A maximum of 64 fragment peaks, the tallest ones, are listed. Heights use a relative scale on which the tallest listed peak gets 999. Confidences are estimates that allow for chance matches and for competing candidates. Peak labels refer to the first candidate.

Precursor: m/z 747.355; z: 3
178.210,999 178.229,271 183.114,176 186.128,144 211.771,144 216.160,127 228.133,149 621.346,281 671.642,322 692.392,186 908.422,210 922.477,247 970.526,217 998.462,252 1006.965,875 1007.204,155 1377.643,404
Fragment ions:
y16^2: 1006.97
y11: 1377.64
y16^3: 671.64
y4: 621.35
y16-NH3^2: 998.46
y7: 922.48
y5: 692.39
b2: 228.13
Candidates, best first: {"LNPTWNHPDQDTEAGFK[GG]R": "90%"}
Elemental formula: C97H142N30O32
Matched intensity: 53%
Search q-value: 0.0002
Protein: MYG1 exonuclease (MYG1, Q9HB07)
Residues: 202-219
Taxon: Homo sapiens
Precursor neutral mass: 2239.043 Da

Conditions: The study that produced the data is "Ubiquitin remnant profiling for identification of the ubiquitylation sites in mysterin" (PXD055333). The material is from Homo sapiens. Sample details: strain: HEK293T; material: cells; genotype: mysterin ATPase mutant (K2426A/K2775A) overexpression; extract: K-ε-GG ubiquitin remnant peptide enrichment. Digestion: trypsin. The instrument was Orbitrap Fusion Lumos, and the fragmentation method was HCD.